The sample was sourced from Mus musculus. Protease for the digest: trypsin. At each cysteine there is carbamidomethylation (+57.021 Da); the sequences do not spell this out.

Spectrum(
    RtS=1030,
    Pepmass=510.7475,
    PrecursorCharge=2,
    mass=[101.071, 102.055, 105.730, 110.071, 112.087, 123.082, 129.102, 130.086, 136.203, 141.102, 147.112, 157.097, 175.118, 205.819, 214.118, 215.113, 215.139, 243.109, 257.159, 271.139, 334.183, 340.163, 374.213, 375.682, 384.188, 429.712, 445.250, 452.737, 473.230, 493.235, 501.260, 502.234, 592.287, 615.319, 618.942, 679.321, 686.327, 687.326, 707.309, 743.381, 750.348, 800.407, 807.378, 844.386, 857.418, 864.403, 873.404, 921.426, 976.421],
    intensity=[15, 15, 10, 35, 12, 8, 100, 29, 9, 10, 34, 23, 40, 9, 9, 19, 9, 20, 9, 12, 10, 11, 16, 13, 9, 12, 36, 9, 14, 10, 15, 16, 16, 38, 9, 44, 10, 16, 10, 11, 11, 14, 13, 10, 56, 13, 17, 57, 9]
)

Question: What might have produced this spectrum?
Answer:
1. VGGGASM[Oxidation]AAQR [0.99]

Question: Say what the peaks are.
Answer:
imm. Q	101.071
imm. R-NH3	112.087
a2	129.102
b2	157.097
y1	175.118
b3	214.118
internal GGGA	243.109
b4	271.139
y6²⁺	340.163
y3	374.213
y7²⁺	375.682
y4	445.250
precursor-NH3²⁺	502.234
y5	592.287
y6-CH4SO	615.319
y6	679.321
y8-CH4SO	743.381
y7	750.348
y8	807.378
y10-CH4SO	857.418
y9	864.403
y10	921.426

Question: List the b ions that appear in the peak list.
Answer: b2, b3 and b4.

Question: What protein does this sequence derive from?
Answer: Semaphorin-4A (Sema4a, Q62178), residues 667 to 677.

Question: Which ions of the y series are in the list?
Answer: y1, y3, y4, y5, y6, y7, y8, y9 and y10.

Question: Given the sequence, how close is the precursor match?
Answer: The calculated m/z is 510.7482, so the error is -1.4 ppm.